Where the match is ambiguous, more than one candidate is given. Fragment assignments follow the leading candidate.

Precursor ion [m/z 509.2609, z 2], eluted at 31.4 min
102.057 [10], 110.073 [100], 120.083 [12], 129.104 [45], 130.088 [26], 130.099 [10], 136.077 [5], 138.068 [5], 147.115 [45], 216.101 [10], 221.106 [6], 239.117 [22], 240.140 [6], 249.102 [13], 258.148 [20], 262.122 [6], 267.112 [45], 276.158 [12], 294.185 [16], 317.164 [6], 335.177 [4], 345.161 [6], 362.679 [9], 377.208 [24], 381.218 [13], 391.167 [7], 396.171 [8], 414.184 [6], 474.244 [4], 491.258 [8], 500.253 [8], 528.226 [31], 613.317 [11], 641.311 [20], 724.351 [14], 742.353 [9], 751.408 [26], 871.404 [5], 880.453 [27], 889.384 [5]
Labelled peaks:
immonium E: 102.057
immonium H: 110.073
immonium F: 120.083
y1-H2O: 129.104
y1-NH3: 130.088
y1: 147.115
a2: 239.117
b2-H2O: 249.102
y2-H2O: 258.148
internal FN: 262.122
b2: 267.112
y2: 276.158
b6-H2O++: 362.679
y3: 377.208
internal EFN: 391.167
b3-H2O: 396.171
b3: 414.184
prec-H2O++: 500.253
b4: 528.226
a5: 613.317
b5: 641.311
b6-H2O: 724.351
b6: 742.353
y6: 751.408
b7: 871.404
y7: 880.453
Peptide call: HEFNITEK
Probability: 0.99
Elemental formula: C45H68N12O15
Backbone bonds with an ion: 7 of 7
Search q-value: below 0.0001
Measured neutral mass: 1016.507 Da
Residues the ladder does not order: none

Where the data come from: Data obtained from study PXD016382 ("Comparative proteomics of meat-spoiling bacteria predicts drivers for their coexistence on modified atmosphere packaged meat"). The sample: material: bacterial cells; medium: meat simulation medium; time: exponential growth phase. The proteins were cleaved with trypsin. Setup: Q Exactive HF-X, HCD.